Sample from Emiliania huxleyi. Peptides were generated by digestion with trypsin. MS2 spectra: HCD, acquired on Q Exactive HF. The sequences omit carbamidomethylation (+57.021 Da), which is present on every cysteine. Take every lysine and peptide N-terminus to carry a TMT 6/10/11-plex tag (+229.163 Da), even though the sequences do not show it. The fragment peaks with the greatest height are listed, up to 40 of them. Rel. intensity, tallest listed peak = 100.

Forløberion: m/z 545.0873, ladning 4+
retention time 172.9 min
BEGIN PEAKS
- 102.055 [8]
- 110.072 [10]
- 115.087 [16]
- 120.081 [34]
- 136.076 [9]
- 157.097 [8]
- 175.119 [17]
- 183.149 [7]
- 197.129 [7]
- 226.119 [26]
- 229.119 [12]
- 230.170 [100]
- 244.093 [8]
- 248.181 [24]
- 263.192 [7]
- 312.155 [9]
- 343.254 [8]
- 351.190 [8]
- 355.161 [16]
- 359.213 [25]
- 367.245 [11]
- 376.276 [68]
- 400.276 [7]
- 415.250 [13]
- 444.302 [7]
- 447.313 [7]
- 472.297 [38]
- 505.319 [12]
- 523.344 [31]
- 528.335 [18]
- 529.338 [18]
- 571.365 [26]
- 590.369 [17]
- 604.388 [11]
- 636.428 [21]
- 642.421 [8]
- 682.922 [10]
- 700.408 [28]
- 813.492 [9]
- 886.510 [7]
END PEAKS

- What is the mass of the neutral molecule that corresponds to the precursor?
  The value is 2176.320 Da, the product of (m/z − 1.00728) and 4.

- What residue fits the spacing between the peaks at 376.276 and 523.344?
  The spacing comes out at 147.068. That corresponds to phenylalanine (F), residue mass 147.068.

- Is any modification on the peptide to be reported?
  None to report.

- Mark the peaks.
  376.276  y1 +K
523.344  y2 +F
636.428  y3 +L
682.922  y9++
359.213  b1 +E
472.297  b2 +L
571.365  b3 +V
700.408  b4 +E
813.492  b5 +L
590.369  b8++ +PLR
444.302  a2
226.119  int. PQ
229.119  int. VE
367.245  int. PLR
102.055  E immonium
110.072  H immonium
120.081  F immonium
230.170  whole tag

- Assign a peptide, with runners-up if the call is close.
  ELVELPLRHPQLFK
Probability correct: 99%